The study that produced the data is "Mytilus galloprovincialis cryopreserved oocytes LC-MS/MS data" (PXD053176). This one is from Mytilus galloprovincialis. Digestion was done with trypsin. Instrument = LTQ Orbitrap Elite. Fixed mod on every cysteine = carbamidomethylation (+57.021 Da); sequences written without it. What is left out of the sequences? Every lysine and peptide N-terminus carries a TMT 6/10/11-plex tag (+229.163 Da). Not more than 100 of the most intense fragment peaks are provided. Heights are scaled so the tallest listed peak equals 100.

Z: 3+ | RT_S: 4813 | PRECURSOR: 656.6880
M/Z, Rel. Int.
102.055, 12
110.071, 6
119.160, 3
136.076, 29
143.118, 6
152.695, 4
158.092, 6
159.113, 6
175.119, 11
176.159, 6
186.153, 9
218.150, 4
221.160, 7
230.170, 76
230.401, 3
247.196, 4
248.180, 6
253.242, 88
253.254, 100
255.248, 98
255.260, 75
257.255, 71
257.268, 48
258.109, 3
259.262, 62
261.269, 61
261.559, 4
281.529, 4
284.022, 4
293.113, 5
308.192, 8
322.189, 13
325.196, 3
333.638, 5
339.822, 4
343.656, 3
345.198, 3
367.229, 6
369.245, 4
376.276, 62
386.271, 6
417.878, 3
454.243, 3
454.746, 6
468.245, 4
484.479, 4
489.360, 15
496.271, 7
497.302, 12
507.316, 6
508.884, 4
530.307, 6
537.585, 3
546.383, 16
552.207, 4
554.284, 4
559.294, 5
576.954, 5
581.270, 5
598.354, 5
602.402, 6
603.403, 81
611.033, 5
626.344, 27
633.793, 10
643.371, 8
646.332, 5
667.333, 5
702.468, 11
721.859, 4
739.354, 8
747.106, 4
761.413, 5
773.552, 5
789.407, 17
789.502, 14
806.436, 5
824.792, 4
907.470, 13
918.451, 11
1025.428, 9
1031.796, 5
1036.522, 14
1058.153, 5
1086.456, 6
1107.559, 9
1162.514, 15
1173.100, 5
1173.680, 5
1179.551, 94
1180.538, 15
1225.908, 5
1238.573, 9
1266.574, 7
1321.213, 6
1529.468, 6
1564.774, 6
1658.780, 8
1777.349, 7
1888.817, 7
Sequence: RQEYEEDSVGGIK (firm, 99%)
Modified residues: only the fixed ones
Molecular formula: C79[13C]8H140N20[15N]2O29
Theoretical neutral mass: 1967.0366 Da
Precursor error: +2.8 ppm
Explained intensity: 36%
Bond coverage: 10 of 12
Source protein: Inositol 1,4,5-trisphosphate receptor (MGAL_10B034685, A0A8B6FUU9)
Position in protein: 1800-1812
Assignments: y1 376.276 | y2 489.360 | y3 546.383 | y4 603.403 | y5 702.468 | y6 789.502 | b1 386.271 | b3 643.371 | b3^2+ 322.189 | b4 806.436 | b5^2+ 468.245 | b7 1179.551 | b8 1266.574 | b8^2+ 633.793 | y12-H2O 1564.774 | b2-NH3 497.302 | b3-NH3 626.344 | b4-NH3 789.407 | b5-NH3 918.451 | b7-NH3 1162.514 | b7-H2O^2+ 581.270 | imm E 102.055 | imm Y 136.076 | tag ion 230.170